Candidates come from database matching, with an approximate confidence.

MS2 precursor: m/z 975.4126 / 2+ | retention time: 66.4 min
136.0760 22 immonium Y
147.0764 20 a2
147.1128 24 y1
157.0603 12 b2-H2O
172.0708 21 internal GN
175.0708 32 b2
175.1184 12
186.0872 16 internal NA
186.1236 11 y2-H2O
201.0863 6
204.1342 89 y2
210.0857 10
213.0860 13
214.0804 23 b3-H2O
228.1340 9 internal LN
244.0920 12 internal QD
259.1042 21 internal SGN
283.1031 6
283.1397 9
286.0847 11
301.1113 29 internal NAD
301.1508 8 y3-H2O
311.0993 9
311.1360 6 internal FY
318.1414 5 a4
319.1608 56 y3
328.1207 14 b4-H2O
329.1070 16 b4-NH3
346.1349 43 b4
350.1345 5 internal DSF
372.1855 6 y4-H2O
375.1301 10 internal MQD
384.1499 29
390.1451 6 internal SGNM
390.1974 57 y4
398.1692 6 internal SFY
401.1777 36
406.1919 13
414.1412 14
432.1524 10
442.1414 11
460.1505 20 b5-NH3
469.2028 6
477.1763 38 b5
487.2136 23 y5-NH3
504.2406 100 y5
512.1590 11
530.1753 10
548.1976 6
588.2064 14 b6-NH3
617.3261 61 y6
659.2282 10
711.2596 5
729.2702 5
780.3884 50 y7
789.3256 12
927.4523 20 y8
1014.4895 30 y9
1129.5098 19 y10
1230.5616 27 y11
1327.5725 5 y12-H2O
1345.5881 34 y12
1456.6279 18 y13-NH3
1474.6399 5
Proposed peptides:
1) SSGNMQDTDSFYLNADGK (prob. 99%)
Elemental formula: C80H120N22O33S
Calculated monoisotopic mass: 1948.8109 Da

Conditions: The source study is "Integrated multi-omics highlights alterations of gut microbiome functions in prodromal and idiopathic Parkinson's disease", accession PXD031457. Experimental condition: organism: human gut metagenome; material: feces. The proteins underwent trypsin digestion. These spectra were measured on Q Exactive HF.